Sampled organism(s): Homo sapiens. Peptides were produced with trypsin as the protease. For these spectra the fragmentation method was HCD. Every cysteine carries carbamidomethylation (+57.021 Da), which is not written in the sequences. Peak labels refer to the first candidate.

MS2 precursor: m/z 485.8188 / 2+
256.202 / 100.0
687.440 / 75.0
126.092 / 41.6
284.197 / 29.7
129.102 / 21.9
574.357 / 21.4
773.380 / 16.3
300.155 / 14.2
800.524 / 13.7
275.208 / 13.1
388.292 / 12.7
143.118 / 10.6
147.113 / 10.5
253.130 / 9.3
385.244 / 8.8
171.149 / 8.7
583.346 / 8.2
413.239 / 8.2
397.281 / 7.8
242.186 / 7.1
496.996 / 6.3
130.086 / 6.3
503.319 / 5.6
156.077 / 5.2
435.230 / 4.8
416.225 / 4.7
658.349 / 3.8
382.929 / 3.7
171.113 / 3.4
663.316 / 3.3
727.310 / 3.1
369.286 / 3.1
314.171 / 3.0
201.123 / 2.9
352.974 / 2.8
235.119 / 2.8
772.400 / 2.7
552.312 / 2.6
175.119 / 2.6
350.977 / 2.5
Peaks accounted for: y1-H2O at 129.102 | y1-NH3 at 130.086 | a1 at 143.118 | y1 at 147.113 | b1 at 171.113 | IK internal at 242.186 | a2 at 256.202 | y2 at 275.208 | b2 at 284.197 | IAD internal at 300.155 | a3 at 369.286 | y3 at 388.292 | b3 at 397.281 | IIAD internal at 413.239 | y4 at 503.319 | y5 at 574.357 | b5 at 583.346 | y6 at 687.440 | y7 at 800.524
Leading candidate: [Acetyl]-KIIADIKK
Confidence in the match: 75%
Close rivals: [Acetyl]-KLLADLKK - 20%
I/L variants: identical fragment masses.